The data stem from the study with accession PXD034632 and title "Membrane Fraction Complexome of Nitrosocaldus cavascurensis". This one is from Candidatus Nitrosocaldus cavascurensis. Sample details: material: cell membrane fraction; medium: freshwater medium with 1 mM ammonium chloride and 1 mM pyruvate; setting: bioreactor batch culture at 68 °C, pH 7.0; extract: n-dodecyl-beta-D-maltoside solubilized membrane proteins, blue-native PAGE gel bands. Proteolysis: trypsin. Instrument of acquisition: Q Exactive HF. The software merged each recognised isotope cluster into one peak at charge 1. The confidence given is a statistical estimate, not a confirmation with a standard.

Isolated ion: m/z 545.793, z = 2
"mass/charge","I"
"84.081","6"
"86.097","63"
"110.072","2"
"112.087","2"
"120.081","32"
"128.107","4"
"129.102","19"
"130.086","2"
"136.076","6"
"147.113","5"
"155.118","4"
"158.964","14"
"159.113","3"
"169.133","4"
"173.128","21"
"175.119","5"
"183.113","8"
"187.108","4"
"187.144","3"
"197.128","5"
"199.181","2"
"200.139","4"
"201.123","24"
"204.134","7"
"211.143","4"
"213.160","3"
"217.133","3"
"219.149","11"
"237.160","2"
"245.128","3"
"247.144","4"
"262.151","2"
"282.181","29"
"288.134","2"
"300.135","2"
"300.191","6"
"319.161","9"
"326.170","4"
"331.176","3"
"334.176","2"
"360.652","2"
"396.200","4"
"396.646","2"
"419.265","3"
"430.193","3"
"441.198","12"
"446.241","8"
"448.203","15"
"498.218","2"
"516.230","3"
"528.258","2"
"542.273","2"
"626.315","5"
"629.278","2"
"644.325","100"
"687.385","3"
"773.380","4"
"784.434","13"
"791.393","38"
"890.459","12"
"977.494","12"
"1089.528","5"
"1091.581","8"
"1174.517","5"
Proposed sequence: LSVFPVEDGK
Posterior probability: 0.99
Competing matches: -
Formula: C50H79N11O16; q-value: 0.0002; Source protein: Glucose/Sorbosone dehydrogenase domain-containing protein (NCAV_0605, A0A2K5AQ60); Residues: 515-524; Taxon: Candidatus Nitrosocaldus; Residues the ladder does not order: P5-V6
Marked peaks: 84.081 -> imm(K-NH3); 86.097 -> imm(L/I); 120.081 -> imm(F); 129.102 -> y1-H2O+; 130.086 -> y1-NH3+; 147.113 -> y1+; 169.133 -> PV-CO internal; 173.128 -> a2+; 183.113 -> b2-H2O+; 187.108 -> y2-NH3+; 197.128 -> PV internal; 201.123 -> b2+; 204.134 -> y2+; 217.133 -> FP-CO internal; 219.149 -> VF-CO internal; 245.128 -> FP internal; 247.144 -> VF internal; 282.181 -> b3-H2O+; 300.191 -> b3+; 319.161 -> y3+; 326.170 -> PVE internal; 334.176 -> SVF internal; 396.200 -> y7++; 430.193 -> y4-H2O+; 441.198 -> PVED internal; 448.203 -> y4+; 498.218 -> PVEDG internal; 626.315 -> y6-H2O+; 644.325 -> y6+; 773.380 -> y7-H2O+; 791.393 -> y7+; 890.459 -> y8+; 977.494 -> y9+